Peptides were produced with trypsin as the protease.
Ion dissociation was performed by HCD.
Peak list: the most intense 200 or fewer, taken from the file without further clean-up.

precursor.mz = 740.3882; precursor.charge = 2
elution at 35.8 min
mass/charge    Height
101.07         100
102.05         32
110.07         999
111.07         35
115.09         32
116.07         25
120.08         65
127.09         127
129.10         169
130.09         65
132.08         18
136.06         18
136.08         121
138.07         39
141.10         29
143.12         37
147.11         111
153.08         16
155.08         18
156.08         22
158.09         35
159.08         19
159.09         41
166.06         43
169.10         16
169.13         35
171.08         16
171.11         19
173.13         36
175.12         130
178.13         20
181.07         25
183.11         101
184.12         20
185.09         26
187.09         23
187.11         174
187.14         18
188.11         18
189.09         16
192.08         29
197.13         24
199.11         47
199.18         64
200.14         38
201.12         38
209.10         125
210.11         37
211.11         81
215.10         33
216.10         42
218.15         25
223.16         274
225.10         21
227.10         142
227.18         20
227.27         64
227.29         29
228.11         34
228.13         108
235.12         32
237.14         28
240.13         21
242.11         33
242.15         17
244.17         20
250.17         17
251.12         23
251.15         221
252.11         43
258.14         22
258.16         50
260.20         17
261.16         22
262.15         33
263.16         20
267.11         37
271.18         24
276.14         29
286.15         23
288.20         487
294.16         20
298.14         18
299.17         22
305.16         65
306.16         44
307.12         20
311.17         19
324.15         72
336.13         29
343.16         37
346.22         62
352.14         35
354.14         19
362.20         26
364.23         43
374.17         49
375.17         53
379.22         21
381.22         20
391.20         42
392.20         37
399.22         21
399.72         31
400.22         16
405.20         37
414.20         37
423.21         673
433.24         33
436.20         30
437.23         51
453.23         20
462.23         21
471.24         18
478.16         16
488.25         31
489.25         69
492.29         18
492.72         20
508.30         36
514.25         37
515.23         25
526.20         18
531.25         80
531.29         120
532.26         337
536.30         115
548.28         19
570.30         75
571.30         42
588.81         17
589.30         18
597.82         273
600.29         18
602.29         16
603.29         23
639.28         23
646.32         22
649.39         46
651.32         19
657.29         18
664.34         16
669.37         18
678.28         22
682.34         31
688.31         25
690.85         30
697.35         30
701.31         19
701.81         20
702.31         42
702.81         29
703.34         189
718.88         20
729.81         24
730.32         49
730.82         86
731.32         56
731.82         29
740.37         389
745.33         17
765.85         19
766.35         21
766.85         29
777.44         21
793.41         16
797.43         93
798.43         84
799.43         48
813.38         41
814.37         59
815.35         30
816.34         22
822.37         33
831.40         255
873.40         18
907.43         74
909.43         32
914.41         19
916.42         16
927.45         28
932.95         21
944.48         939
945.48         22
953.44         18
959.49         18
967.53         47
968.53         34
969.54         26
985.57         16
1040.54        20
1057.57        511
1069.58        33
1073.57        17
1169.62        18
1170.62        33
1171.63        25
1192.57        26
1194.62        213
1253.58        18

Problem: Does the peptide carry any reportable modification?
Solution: The answer is no.

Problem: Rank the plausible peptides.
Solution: VWHILQGDQDLR [confident, 99%]

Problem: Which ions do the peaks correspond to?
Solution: 101.07 immonium Q, 110.07 immonium H, 111.07 immonium H isotope, 158.09 y1-NH3, 159.09 immonium W, 175.12 y1, 199.18 IL-CO internal, 223.16 HI-CO internal, 227.18 IL internal, 242.15 LQ internal, 251.15 HI internal, 258.16 a2, 271.18 y2-NH3, 286.15 b2, 288.20 y2, 299.17 LQG internal, 324.15 WH internal, 364.23 HIL internal, 405.20 b3-H2O, 414.20 LQGD internal, 423.21 b3, 437.23 WHI internal, 492.29 HILQ internal, 508.30 a4, 531.29 y4, 536.30 b4, 588.81 y10-H2O++, 589.30 y10-NH3++, 597.82 y10++, 646.32 y5, 649.39 b5, 682.34 y11-NH3++, 690.85 y11++, 703.34 y6, 777.44 b6, 813.38 y7-H2O, 814.37 y7-NH3, 831.40 y7, 927.45 y8-NH3, 944.48 y8, 945.48 y8 isotope, 1040.54 y9-NH3, 1057.57 y9, 1192.57 b10, 1194.62 y10

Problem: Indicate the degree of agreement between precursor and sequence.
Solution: We calculate m/z 740.3888, so the error is -0.8 ppm.

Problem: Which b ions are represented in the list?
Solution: b2, b3, b4, b5, b6 and b10.

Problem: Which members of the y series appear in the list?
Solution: y1, y2, y4, y5, y6, y7, y8, y9, y10 and y11.